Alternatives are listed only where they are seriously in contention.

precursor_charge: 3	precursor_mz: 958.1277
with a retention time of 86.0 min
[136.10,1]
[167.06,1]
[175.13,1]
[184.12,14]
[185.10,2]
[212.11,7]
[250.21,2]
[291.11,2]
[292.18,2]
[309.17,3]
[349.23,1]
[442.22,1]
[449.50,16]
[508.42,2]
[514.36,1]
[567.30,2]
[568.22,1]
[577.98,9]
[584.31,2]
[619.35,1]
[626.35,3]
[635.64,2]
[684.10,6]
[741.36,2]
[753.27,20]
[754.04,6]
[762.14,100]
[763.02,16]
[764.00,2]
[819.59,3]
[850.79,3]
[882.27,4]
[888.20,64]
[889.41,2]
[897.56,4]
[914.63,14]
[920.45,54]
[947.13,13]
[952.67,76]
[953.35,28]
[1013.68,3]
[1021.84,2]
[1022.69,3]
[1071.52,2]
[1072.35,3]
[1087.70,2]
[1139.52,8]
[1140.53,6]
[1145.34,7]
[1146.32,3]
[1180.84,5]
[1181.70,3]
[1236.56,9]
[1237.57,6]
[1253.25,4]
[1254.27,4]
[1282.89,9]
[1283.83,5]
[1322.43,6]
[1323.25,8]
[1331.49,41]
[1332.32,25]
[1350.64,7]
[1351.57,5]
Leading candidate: NPPGFAFVEFEDPRDAADAVRELD(-18.01)GR (confidence 0.65) or NPPGFAFVEFEDPRDAADAVRE(-18.01)LDGR (confidence 0.15)
Neutral mass: 2871.361 Da
Fragment annotation (first sequence):
[136.10,1] = unassigned
[167.06,1] = unassigned
[175.13,1] = y_1
[184.12,14] = a_2
[185.10,2] = unassigned
[212.11,7] = b_2
[250.21,2] = unassigned
[291.11,2] = b_3-H2O
[292.18,2] = unassigned
[309.17,3] = b_3
[349.23,1] = unassigned
[442.22,1] = y_4
[449.50,16] = y_8++
[508.42,2] = unassigned
[514.36,1] = unassigned
[567.30,2] = unassigned
[568.22,1] = unassigned
[577.98,9] = y_11++
[584.31,2] = b_6
[619.35,1] = unassigned
[626.35,3] = unassigned
[635.64,2] = unassigned
[684.10,6] = unassigned
[741.36,2] = unassigned
[753.27,20] = y_14-H2O++ or y_14-NH3++
[754.04,6] = unassigned
[762.14,100] = y_14++
[763.02,16] = unassigned
[764.00,2] = unassigned
[819.59,3] = y_15++
[850.79,3] = unassigned
[882.27,4] = unassigned
[888.20,64] = y_24+++
[889.41,2] = unassigned
[897.56,4] = y_8
[914.63,14] = unassigned
[920.45,54] = y_25+++
[947.13,13] = unassigned
[952.67,76] = unassigned
[953.35,28] = unassigned
[1013.68,3] = unassigned
[1021.84,2] = y_18++
[1022.69,3] = unassigned
[1071.52,2] = y_19++
[1072.35,3] = unassigned
[1087.70,2] = unassigned
[1139.52,8] = unassigned
[1140.53,6] = unassigned
[1145.34,7] = y_20++
[1146.32,3] = unassigned
[1180.84,5] = y_21++
[1181.70,3] = unassigned
[1236.56,9] = unassigned
[1237.57,6] = unassigned
[1253.25,4] = unassigned
[1254.27,4] = y_22++
[1282.89,9] = y_23++
[1283.83,5] = unassigned
[1322.43,6] = unassigned
[1323.25,8] = unassigned
[1331.49,41] = y_24++
[1332.32,25] = unassigned
[1350.64,7] = b_12
[1351.57,5] = b_12 iso1

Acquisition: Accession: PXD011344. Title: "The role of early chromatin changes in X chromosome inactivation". Derived from Mus musculus. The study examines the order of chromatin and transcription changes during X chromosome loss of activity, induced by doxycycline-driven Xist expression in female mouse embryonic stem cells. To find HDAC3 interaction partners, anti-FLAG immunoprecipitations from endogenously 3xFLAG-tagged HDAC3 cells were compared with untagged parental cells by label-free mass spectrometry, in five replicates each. Sample conditions: strain: TX1072 female embryonic stem cell line or derived clone; material: embryonic stem cell nuclear extract; extract: anti-FLAG immunoprecipitation, on-bead digest. The digesting enzyme was trypsin. Mass spectrometer Orbitrap Fusion, fragmentation HCD. Fragment m/z values are accurate only to about 0.5.